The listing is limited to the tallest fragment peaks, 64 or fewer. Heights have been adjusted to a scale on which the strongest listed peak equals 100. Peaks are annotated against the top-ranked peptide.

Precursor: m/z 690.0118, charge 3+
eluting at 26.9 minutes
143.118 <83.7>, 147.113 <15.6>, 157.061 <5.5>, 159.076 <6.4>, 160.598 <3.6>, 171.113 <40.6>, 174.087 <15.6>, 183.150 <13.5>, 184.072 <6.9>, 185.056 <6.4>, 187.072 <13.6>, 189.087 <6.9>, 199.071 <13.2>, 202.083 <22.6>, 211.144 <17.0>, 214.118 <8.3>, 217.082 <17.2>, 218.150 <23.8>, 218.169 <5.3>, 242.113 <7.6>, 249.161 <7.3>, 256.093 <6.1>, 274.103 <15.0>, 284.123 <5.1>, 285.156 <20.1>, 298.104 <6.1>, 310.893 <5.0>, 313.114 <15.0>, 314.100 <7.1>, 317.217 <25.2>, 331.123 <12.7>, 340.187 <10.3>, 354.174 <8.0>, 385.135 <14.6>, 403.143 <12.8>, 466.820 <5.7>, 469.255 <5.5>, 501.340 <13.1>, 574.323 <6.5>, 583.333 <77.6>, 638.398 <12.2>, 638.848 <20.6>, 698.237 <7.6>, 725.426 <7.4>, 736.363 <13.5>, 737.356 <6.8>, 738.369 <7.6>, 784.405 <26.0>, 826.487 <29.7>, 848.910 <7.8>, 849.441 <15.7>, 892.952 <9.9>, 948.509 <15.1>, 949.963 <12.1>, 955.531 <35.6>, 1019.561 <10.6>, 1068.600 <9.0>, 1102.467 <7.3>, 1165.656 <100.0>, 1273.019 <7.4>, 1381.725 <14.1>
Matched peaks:
147.113 → y1
218.150 → y2
317.217 → y3
501.340 → y5
638.398 → y6
725.426 → y7
826.487 → y8
955.531 → y9
1068.600 → y10
1165.656 → y11
583.333 → y11^2+
1381.725 → y13
784.405 → y15^2+
848.910 → y16^2+
171.113 → b2
285.156 → b3
469.255 → y9-H2O^2+
574.323 → y11-H2O^2+
638.848 → y12-H2O^2+
354.174 → b4-H2O
143.118 → a2
159.076 → internal EG-CO
174.087 → internal NS-CO
183.150 → internal PL-CO
184.072 → internal NS-H2O
187.072 → internal EG
189.087 → internal TS
199.071 → internal SE-H2O
202.083 → internal NS
211.144 → internal PL
214.118 → internal VN
217.082 → internal SE
256.093 → internal SEG-H2O
274.103 → internal SEG
313.114 → internal NSE-H2O
331.123 → internal NSE
340.187 → internal EPL
403.143 → internal SEGE
Best match: AVNSEGESEPLETSHAIVAK
Match probability: 99%
Modifications: none; Molecular formula: C87H142N24O34; Calculated mass: 2067.0120 Da; Matched intensity: 80%; Bond coverage: 15 of 19; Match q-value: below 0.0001; Taxon: Diaphorina citri; Residues the ladder does not order: A1-V2, G6-E7, S8-E9, A16-I17

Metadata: The material is from Diaphorina citri. Proteolysis: trypsin. Note that the instrument was Q Exactive.